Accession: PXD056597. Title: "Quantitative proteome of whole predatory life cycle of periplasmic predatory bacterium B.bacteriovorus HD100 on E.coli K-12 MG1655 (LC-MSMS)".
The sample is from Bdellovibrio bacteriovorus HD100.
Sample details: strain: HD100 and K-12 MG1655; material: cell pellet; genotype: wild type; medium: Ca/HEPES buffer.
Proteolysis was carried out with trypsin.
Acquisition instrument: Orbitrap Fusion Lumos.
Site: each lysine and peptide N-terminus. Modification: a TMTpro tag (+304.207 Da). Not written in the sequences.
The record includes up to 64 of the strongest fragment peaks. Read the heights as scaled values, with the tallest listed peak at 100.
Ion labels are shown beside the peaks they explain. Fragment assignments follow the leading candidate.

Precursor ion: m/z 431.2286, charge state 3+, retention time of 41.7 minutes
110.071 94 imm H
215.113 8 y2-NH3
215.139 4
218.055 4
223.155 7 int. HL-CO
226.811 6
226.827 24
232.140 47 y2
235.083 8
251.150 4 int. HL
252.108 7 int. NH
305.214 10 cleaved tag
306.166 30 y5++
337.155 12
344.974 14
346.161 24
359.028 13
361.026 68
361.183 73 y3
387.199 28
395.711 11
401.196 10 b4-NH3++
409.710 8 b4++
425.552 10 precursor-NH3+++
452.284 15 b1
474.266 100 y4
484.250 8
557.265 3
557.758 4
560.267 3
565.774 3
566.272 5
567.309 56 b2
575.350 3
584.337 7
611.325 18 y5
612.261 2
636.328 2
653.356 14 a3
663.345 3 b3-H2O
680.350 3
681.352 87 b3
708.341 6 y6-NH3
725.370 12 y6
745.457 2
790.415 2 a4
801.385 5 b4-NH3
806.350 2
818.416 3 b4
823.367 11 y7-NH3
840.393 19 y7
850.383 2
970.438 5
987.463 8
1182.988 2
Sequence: FDNHLEGR, firm, 99%
PTMs: only the fixed ones | Molecular formula: C50[13C]7H87N15[15N]2O17 | Mass error: -0.1 ppm | Observed mass: 1290.664 Da | Order not fixed by the main ion series: G7-R8